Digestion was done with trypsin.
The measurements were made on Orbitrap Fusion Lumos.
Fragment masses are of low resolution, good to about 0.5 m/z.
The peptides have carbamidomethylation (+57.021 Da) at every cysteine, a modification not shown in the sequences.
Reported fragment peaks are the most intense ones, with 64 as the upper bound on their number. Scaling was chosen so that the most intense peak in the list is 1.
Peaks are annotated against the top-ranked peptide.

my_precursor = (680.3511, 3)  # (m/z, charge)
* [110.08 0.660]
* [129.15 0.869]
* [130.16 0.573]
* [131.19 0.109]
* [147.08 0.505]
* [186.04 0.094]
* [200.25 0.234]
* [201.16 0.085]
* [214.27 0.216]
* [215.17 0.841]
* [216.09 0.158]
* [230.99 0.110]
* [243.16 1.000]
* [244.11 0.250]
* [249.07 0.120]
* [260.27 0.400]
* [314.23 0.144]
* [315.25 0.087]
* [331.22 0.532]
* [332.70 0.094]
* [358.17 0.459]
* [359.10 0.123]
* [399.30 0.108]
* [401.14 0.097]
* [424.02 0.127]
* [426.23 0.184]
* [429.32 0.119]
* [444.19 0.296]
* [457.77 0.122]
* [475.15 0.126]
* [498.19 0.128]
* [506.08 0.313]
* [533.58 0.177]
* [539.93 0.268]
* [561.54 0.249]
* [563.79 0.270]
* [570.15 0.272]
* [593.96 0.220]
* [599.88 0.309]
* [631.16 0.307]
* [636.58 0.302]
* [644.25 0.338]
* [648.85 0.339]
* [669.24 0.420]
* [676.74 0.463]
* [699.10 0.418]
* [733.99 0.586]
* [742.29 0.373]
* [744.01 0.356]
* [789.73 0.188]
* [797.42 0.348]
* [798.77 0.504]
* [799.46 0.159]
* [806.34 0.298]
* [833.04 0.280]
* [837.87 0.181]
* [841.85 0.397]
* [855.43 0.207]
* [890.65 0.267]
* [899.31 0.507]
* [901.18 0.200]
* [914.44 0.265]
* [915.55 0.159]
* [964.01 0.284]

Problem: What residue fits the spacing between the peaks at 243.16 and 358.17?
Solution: They sit 115.01 apart, and that matches aspartate (D) (residue mass 115.03).

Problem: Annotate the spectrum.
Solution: 147.08 = y1 +K, 260.27 = y2 +L, 331.22 = y3 +A, 444.19 = y4 +L, 644.25 = y6 +AE, 914.44 = y9 +GNV, 457.77 = y9^2, 570.15 = y11^2 +HS, 742.29 = y14^2 +ESQ, 841.85 = y16^2 +AK, 899.31 = y17^2 +D, 599.88 = y17^3, 243.16 = b2 +IE, 358.17 = b3 +D, 648.85 = b12^2, 733.99 = b14^2 +VA, 798.77 = b15^2 +E, 890.65 = b17^2 +LA, 129.15 = y1-H2O, 314.23 = y3-NH3, 215.17 = a2, 429.32 = y8^2 or b4, 110.08 = immonium H, 359.10 = b3+i, 915.55 = y9+i

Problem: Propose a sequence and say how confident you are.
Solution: IEDAKESQHSGNVAELALK (confident)

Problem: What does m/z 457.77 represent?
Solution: m/z 457.77 is assigned as y9^2, that is, the last 9 residues (GNVAELALK), charge 2+.

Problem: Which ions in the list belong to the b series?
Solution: b2, b3, b12, b14, b15 and b17.